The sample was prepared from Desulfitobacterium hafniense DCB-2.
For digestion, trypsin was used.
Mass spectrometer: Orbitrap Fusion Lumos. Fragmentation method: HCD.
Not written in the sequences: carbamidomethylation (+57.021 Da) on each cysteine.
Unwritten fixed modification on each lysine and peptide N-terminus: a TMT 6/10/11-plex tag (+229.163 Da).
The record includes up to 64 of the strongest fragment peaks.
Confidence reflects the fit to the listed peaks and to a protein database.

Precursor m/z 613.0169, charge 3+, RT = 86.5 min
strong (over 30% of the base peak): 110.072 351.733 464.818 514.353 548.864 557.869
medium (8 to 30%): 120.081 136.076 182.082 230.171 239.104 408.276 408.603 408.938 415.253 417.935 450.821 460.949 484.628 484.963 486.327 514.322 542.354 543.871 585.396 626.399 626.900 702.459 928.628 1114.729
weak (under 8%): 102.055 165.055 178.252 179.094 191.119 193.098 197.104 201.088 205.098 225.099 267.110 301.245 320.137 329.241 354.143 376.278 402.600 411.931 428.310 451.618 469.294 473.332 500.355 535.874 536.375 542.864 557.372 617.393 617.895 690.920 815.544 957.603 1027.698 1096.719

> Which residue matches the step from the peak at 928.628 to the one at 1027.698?
The spacing comes out at 99.070. That corresponds to valine (V), residue mass 99.068.

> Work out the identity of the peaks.
y1 = 182.082; y2 = 239.104; b2 = 702.459; b2^2 = 351.733; b3 = 815.544; b3^2 = 408.276; b4 = 928.628; b4^2 = 464.818; b5 = 1027.698; b5^2 = 514.353; b6 = 1114.729; b6^2 = 557.869; b7^2 = 626.399; b8^2 = 690.920; b6-18 = 1096.719; b6-18^2 = 548.864; b7-18^2 = 617.393; SH-28 internal = 197.104; EA internal = 201.088; FG internal = 205.098; SH internal = 225.099; HE internal = 267.110; SHE internal = 354.143; immonium E = 102.055; immonium H = 110.072; immonium F = 120.081; immonium Y = 136.076; intact tag = 230.171; b7-18^2 iso1 = 617.895; b7^2 iso1 = 626.900

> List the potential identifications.
KDIIVSHEAFGY
Est. probability: 0.99